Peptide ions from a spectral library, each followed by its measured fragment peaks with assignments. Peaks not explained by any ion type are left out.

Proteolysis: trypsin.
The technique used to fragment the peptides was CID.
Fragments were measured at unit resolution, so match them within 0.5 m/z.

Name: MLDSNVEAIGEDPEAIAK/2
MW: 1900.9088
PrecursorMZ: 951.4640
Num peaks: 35
628.3 14 y6+
643.3 3 b6-NH3+
660.3 7 b6+
743.4 18 y7+
789.2 7 b7+
843.2 8 b8-NH3+
860.2 11 b8+
872.4 11 y8+
929.4 100 y9+
930.4 7 y9+ M+1
942.3 17 prec-H2O++
955.4 4 b9-H2O+
956.5 7 b9-NH3+
973.3 44 b9+
974.3 5 b9+ M+1
1030.3 7 b10+
1031.3 1 b10+ M+1
1042.5 14 y10+
1043.5 1 y10+ M+1
1113.5 14 y11+
1114.4 1 y11+ M+1
1142.4 2 b11-NH3+
1159.3 14 b11+
1160.4 1 b11+ M+1
1242.5 19 y12+
1243.5 2 y12+ M+1
1274.4 12 b12+
1275.4 1 b12+ M+1
1341.6 4 y13+
1500.5 2 b14+
1571.4 6 b15+
1572.4 1 b15+ M+1
1684.5 34 b16+
1685.4 4 b16+ M+1
1755.6 7 b17+
ID confidence: 99%

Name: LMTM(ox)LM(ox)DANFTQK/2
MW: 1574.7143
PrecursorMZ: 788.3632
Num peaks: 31
376.2 14 y3+
523.3 13 y4+
588.3 5 b5-H2O+
606.4 8 b5+
637.4 18 y5+
638.4 7 y5+ M+1
657.6 20 y11-H2O++
666.5 100 y11++
708.3 16 y6+
709.5 7 y6+ M+1
732.0 7 y12++
753.5 9 b6+
779.5 62 prec-H2O++
823.4 21 y7+
824.5 10 y7+ M+1
868.5 6 b7+
921.6 5 b8-H2O+
939.5 6 b8+
970.5 28 y8+
971.5 11 y8+ M+1
1036.5 6 b9-NH3+
1053.5 6 b9+
1083.6 22 y9+
1084.5 13 y9+ M+1
1183.6 5 b10-NH3+
1200.6 13 b10+
1201.6 8 b10+ M+1
1230.7 7 y10+
1301.7 5 b11+
1331.7 7 y11+
1332.8 6 y11+ M+1
ID confidence: 99%

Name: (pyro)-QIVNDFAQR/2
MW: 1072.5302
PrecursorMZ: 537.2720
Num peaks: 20
175.1 11 y1+
207.2 7 b2-H2O+
296.2 13 a3+
303.2 32 y2+
324.1 27 b3+
374.2 56 y3+
375.7 8 y6++
425.2 83 y7++
438.2 16 b4+
521.3 66 y4+
522.3 10 y4+ M+1
528.4 87 prec-H2O++
553.3 47 b5+
636.3 44 y5+
672.3 16 a6+
700.3 62 b6+
733.3 15 y6-NH3+
750.4 100 y6+
771.4 42 b7+
899.5 12 b8+
ID confidence: 99%

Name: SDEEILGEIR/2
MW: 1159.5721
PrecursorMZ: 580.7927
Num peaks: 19
288.2 17 y2+
417.2 12 y3+
443.2 6 b4-H2O+
461.2 19 b4+
474.3 100 y4+
479.9 9 y8++
546.2 13 a5+
556.3 23 b5-H2O+
587.4 49 y5+
659.3 7 a6+
669.3 14 b6-H2O+
687.3 63 b6+
688.1 6 b6+ M+1
700.5 25 y6+
744.4 11 b7+
829.5 11 y7+
873.4 10 b8+
958.6 8 y8+
986.3 13 b9+
ID confidence: 99%

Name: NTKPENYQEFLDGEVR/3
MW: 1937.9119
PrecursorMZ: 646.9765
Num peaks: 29
274.3 11 y2+
344.2 10 b3+
418.3 13 y7++
460.3 48 y4+
479.4 32 b8-H2O++
488.4 18 b8++
544.0 28 b9-H2O++
552.9 41 b9++
575.3 100 y5+
576.3 22 y5+ M+1
617.5 51 b10-H2O++
626.4 52 b10++
628.6 25 y10++
683.0 47 b11++
684.3 9 b6+
688.4 64 y6+
689.4 21 y6+ M+1
731.5 22 b12-H2O++
740.5 59 b12++
798.7 12 y13++
833.6 21 b14++
835.5 53 y7+
836.5 12 y7+ M+1
862.6 26 y14++
882.9 9 b15++
964.5 34 y8+
965.6 15 y8+ M+1
975.5 10 b8+
1104.6 9 b9+
ID confidence: 99%

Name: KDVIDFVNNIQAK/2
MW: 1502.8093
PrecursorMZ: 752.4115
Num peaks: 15
343.2 10 b3+
456.3 22 b4+
467.1 9 y8++
571.3 21 b5+
687.4 100 y6+
690.4 14 a6+
718.4 14 b6+
933.6 78 y8+
934.6 10 y8+ M+1
1048.5 22 y9+
1049.5 13 y9+ M+1
1158.7 10 b10+
1260.7 23 y11+
1286.7 17 b11+
1287.6 13 b11+ M+1
ID confidence: 99%